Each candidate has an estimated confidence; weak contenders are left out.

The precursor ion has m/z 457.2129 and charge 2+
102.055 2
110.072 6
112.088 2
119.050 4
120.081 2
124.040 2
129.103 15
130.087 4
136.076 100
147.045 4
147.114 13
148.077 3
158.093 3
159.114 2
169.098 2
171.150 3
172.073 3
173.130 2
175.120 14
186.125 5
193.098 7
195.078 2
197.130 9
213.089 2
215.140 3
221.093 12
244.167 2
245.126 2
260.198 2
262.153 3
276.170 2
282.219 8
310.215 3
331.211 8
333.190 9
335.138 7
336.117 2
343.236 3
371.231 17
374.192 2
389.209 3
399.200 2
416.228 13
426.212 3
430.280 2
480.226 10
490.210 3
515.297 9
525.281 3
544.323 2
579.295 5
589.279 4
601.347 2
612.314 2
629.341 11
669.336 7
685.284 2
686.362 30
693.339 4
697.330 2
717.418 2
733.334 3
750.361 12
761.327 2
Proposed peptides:
1. YGNVM(+15.99)ASR	very strong
Modified residues: oxidation on M5
Monoisotopic mass: 912.4124 Da
Precursor mass error: -1.2 ppm
Bonds covered: 7 of 7
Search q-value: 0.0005
Neutral mass: 912.411 Da
Order not fixed by the main ion series: none
What each peak is: R-NH3 immonium (112.088), Y immonium (136.076), y1-NH3 (158.093), int GN (172.073), y1 (175.120), a2 (193.098), b2 (221.093), y2-NH3 (245.126), y2 (262.153), y3 (333.190), b3 (335.138), y4-CH4SO (416.228), y4 (480.226), y5-CH4SO (515.297), y5 (579.295), y6-CH4SO (629.341), y7-CH4SO (686.362), y6 (693.339), y7-NH3 (733.334), y7 (750.361)

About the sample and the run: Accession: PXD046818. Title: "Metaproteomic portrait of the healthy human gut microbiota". The sample: organism: human gut metagenome; material: feces; clinical group: healthy. Protease used: trypsin. Acquisition: HCD on orbitrap.